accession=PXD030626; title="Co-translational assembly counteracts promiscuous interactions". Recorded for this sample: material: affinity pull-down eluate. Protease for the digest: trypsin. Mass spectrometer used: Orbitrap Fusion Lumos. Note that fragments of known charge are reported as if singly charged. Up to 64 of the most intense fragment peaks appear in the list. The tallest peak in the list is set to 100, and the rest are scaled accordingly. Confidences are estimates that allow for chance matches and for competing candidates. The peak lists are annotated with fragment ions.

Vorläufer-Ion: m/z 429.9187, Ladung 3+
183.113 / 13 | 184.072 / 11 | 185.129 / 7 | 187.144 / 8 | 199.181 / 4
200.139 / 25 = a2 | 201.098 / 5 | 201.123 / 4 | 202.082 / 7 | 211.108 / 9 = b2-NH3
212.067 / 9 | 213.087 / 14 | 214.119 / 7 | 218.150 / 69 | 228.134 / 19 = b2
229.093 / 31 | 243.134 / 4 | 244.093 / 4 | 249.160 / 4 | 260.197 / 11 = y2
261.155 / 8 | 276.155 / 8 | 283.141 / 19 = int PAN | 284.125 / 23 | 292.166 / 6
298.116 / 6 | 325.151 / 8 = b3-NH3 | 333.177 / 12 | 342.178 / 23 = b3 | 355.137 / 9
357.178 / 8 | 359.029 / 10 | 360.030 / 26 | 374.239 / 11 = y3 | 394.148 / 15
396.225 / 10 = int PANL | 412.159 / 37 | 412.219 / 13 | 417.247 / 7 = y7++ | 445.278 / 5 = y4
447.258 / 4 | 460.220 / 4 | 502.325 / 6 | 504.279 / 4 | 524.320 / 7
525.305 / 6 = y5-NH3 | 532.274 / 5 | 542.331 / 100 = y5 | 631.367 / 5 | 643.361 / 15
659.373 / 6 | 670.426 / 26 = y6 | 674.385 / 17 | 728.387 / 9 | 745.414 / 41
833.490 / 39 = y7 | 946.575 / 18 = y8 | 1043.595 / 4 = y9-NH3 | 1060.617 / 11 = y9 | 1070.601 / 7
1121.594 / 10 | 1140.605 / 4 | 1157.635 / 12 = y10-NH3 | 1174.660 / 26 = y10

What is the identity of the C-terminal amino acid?
Lysine, i.e. K.

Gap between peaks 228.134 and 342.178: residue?
Subtraction gives 114.044, which matches the residue mass of asparagine (N) (114.043).

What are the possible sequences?
INNLYKPANLK
Conf.: 0.99

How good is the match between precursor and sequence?
Since the calculated m/z is 429.9188, the error works out to -0.3 ppm.